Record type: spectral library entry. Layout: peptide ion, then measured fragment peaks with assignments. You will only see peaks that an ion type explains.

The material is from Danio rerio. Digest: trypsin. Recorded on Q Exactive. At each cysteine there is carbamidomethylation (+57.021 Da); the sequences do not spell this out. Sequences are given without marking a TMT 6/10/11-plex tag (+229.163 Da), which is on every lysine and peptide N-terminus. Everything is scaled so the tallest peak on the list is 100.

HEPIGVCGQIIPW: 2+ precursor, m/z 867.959
101.071, 15 (imm Q);
133.043, 18 (imm C(cam));
230.170, 39 (whole tag);
302.150, 100 (y2);
339.238, 11 (a1);
346.118, 18 (int. CGQ);
367.230, 37 (b1);
496.273, 52 (b2);
706.406, 17 (b4);
763.431, 73 (b5);
862.498, 54 (b6)
Estimated confidence: 0.99

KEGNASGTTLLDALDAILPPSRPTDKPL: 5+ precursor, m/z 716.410
187.072, 10 (int. EG);
229.119, 8 (int. LD);
229.155, 5 (y2);
230.170, 21 (whole tag);
300.155, 29 (int. LDA);
479.793, 8 (b5++);
519.809, 7 (y7-NH3++);
523.309, 8 (b6++);
551.817, 8 (b7++);
586.413, 10 (y3);
602.342, 24 (b8++);
620.367, 11 (y9++);
643.861, 54 (b9-H2O++);
652.865, 77 (b9++);
668.892, 100 (y10++);
700.403, 19 (b10-H2O++);
709.408, 52 (b10++);
725.436, 25 (y11++);
781.982, 7 (y12++);
817.496, 7 (y13++);
817.995, 9 (y13++ isotope);
823.459, 49 (b12++);
858.982, 11 (b13++);
875.005, 7 (y14++);
899.544, 11 (y6);
1336.779, 8 (y10)
Estimated confidence: 0.99